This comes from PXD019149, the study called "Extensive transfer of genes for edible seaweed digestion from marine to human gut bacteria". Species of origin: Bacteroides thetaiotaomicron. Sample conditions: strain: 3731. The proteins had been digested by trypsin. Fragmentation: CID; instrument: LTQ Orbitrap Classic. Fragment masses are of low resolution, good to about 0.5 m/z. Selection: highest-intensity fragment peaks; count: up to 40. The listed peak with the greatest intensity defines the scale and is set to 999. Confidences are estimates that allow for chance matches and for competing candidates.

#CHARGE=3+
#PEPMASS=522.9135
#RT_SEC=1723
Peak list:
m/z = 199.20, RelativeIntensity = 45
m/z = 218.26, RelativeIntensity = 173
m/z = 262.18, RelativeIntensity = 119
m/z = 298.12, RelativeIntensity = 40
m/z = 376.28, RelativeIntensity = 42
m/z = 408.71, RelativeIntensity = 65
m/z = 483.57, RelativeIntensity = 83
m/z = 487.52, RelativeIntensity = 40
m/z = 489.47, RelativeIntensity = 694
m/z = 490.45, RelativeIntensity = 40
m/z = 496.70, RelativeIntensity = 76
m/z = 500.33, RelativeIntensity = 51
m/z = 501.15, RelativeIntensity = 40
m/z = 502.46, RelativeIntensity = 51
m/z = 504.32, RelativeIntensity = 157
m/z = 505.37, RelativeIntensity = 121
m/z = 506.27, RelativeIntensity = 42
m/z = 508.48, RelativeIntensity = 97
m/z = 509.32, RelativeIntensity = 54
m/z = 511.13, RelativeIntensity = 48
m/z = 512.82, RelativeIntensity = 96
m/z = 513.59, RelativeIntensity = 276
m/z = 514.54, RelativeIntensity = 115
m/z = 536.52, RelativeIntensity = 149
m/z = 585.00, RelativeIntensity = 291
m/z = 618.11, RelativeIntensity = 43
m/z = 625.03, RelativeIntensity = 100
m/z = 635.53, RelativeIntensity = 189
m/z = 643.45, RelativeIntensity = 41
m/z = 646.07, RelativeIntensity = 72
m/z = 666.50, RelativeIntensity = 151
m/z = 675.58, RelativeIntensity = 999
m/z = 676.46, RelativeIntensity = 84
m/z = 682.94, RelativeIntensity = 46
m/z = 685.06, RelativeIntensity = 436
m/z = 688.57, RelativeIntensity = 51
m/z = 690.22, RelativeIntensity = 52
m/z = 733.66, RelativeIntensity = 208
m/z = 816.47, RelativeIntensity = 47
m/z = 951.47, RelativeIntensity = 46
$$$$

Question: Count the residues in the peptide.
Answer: 14 residues long.

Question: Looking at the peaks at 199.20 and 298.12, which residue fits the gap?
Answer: A difference of 98.92 is observed; it matches valine (V), residue mass 99.07.

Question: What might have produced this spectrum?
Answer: TPVTPHDEDIEDAK
Certainty: 0.99

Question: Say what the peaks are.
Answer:
| m/z | ion |
|---|---|
| 199.20 | b2+ |
| 218.26 | y2+ |
| 298.12 | b3+ |
| 489.47 | y13+++ |
| 536.52 | y9++ |
| 585.00 | y10++ |
| 618.11 | b11++ |
| 635.53 | y11++ |
| 666.50 | b12-H2O++ |
| 675.58 | b12++ |
| 685.06 | y12++ |
| 690.22 | y6+ |
| 733.66 | y13++ |

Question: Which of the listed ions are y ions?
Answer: y2, y6, y9, y10, y11, y12 and y13.

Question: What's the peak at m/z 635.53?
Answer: m/z 635.53 is y11++: the last 11 residues (TPHDEDIEDAK), charge 2+.